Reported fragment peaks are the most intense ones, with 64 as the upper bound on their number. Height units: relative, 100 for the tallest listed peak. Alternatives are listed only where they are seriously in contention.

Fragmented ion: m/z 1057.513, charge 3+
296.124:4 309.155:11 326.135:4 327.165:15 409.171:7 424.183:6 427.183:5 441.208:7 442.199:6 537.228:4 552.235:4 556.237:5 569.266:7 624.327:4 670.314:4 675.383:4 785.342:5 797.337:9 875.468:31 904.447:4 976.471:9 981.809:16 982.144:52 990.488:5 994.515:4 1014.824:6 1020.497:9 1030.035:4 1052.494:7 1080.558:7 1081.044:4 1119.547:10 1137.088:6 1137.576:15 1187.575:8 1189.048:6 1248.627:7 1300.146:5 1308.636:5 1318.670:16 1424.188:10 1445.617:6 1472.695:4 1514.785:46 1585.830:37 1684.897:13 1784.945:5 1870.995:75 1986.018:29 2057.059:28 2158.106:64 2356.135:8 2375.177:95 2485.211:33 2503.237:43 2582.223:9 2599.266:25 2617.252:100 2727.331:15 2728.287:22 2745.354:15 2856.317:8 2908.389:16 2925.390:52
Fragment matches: y6+ at 675.383, y8+ at 875.468, y9+ at 990.488, y10+ at 1119.547, y11++ at 624.327, y12+ at 1318.670, y14+ at 1514.785, y15+ at 1585.830, y16+ at 1684.897, y18+ at 1870.995, y19+ at 1986.018, y20+ at 2057.059, y21+ at 2158.106, y22++ at 1137.088, y23++ at 1187.575, y25++ at 1308.636, b3+ at 326.135, b4+ at 427.183, b7+ at 797.337, y23-H2O+ at 2356.135, y24-NH3+ at 2485.211, y25-NH3+ at 2599.266, y25-NH3++ at 1300.146, y26-NH3+ at 2727.331, y28-NH3+ at 2925.390, b4-H2O+ at 409.171, b5-H2O+ at 537.228, internal PTQ-H2O at 309.155, internal PTQ at 327.165, internal PTQN at 441.208, internal PTQNQ at 569.266, internal PTQNQT at 670.314
Likeliest peptide: [Acetyl]-ADPTQNQTDTADSVVAPVAKEDAETTAARR
Estimated confidence: almost certain, 99%
Elemental formula: C129H212N40O53; Matched intensity: 54%; Cleavages seen: 18 of 29; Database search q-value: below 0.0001; Protein's organism: Sordaria macrospora; Observed mass: 3169.517 Da

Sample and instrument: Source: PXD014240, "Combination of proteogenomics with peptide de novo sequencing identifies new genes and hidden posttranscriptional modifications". This one is from Sordaria macrospora. Conditions of this sample: strain: R19027 (wild type); genotype: wild type; genome: PRJNA391581; material: mycelium; time: 7 days; medium: BMM liquid medium; method: trypsin digestion, pH 8. Digestion enzyme: trypsin.